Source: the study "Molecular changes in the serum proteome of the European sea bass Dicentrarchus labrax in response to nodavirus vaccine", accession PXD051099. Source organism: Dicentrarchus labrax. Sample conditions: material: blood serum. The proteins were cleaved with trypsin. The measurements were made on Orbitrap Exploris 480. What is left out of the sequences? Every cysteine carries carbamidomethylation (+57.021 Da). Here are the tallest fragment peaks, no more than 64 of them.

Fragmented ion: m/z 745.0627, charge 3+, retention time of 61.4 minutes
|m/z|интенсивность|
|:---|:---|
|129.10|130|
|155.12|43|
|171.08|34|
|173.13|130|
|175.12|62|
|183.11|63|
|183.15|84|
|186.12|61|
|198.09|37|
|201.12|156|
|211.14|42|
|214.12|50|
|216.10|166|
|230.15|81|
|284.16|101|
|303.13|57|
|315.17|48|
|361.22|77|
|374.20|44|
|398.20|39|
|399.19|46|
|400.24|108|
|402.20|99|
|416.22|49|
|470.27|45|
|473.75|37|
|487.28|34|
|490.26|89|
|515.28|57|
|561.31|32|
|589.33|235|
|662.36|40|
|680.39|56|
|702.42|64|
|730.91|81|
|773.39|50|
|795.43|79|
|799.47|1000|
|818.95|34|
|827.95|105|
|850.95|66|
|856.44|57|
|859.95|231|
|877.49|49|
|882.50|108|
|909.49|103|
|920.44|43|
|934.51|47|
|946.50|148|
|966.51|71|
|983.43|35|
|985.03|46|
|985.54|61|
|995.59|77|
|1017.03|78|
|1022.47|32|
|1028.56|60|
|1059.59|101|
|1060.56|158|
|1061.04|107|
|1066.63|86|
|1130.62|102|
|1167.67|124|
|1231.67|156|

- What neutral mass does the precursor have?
  Take the m/z, subtract 1.00728, multiply what remains by 3, and you get 2232.166 Da.

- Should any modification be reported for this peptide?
  Yes, it has oxidation on M13.

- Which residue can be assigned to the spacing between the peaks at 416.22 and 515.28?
  A difference of 99.06 is observed; it matches valine (V), residue mass 99.07.

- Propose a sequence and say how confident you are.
  ISTNVEETKTALM[Oxidation]PIVESVR - secure

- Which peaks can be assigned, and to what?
  175.12 (y1), 361.22 (y3), 490.26 (y4), 589.33 (y5), 702.42 (y6), 799.47 (y7), 400.24 (y7(2+)), 946.50 (y8), 473.75 (y8(2+)), 1059.59 (y9), 1130.62 (y10), 1231.67 (y11), 680.39 (y12(2+)), 730.91 (y13(2+)), 795.43 (y14(2+)), 859.95 (y15(2+)), 909.49 (y16(2+)), 966.51 (y17(2+)), 1017.03 (y18(2+)), 201.12 (b2), 416.22 (b4), 515.28 (b5), 882.50 (y8-64), 995.59 (y9-64), 1066.63 (y10-64), 1167.67 (y11-64), 827.95 (y15-64(2+)), 850.95 (y15-18(2+)), 877.49 (y16-64(2+)), 934.51 (y17-64(2+)), 985.03 (y18-64(2+)), 183.11 (b2-18), 284.16 (b3-18), 398.20 (b4-18), 399.19 (b4-17), 173.13 (a2), 487.28 (a5), 183.15 (int PI-28), 186.12 (int NV-28), 198.09 (int TN-18), 211.14 (int PI), 214.12 (int NV), 216.10 (int TN), 230.15 (int TK), 303.13 (int STN), 315.17 (int TNV), 402.20 (int STNV)

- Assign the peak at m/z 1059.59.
  m/z 1059.59 represents y9, namely the last 9 residues (LMPIVESVR), charge 1+.